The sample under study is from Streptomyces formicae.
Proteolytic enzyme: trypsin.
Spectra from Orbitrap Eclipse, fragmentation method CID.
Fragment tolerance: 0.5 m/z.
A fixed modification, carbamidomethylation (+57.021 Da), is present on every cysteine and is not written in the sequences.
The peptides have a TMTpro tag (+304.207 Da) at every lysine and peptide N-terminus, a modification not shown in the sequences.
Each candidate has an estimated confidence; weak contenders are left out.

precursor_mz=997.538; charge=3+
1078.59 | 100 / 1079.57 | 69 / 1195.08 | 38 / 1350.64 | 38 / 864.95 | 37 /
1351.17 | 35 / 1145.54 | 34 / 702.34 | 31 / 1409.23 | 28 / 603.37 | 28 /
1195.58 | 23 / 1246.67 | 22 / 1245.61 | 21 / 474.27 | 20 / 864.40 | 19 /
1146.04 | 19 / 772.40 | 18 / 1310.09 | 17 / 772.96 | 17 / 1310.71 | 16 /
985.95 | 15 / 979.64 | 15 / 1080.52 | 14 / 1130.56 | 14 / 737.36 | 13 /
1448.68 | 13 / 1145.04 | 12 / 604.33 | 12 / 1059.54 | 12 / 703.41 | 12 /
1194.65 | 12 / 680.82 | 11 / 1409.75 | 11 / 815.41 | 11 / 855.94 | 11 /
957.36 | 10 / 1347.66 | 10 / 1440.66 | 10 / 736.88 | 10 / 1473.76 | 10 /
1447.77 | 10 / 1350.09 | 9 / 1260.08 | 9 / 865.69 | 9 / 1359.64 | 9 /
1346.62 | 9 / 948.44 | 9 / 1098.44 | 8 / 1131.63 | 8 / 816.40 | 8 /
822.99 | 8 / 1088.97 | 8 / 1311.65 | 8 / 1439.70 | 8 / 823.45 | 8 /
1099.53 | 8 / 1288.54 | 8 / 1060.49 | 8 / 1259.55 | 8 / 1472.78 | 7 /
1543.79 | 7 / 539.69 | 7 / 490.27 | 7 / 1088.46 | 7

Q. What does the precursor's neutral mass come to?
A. The neutral mass is 2989.592 Da, from (m/z − 1.00728) × 3.

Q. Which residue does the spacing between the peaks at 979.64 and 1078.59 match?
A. The residue matching the gap of 98.95 is valine (V), residue mass 99.07.

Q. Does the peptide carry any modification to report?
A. No, none to report.

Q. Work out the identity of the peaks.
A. y4 (474.27); b7(2+) (490.27); b8(2+) (539.69); y5 (603.37); y5 M+1 (604.33); y6 (702.34); y6 M+1 (703.41); b13(2+) (772.40); y7 (815.41); b14(2+) (822.99); b15-18(2+) (864.95); y18(2+) or b17-18(2+) (957.36); b7 (979.64); y9 (1059.54); b8 (1078.59); b8 M+1 (1079.57); b19(2+) (1088.46); y10 (1130.56); y10 M+1 (1131.63); b20(2+) (1145.54); b21(2+) (1195.08); y11 (1245.61); b22(2+) (1259.55); y12 (1346.62); b24-18(2+) or b24-17(2+) (1350.64); b11 or b24(2+) (1359.64); b25(2+) (1409.23); y13 (1447.77); b12 (1472.78); b13 (1543.79)

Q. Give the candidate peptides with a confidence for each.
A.
* QFGGVDAVPIALATTDADEIVETVVR: secure

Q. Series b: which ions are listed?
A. b7, b8, b12, b13, b14, b19, b20, b21, b22 and b25.

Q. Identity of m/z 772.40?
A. m/z: 772.40 | Ion: b13(2+) | Description: the first 13 residues (QFGGVDAVPIALA), charge 2+

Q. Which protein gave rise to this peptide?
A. NADP-dependent malic enzyme (J4032_06795, A0ABY3WFC5), residues 118 to 143; number of other genes with the same peptide: 1.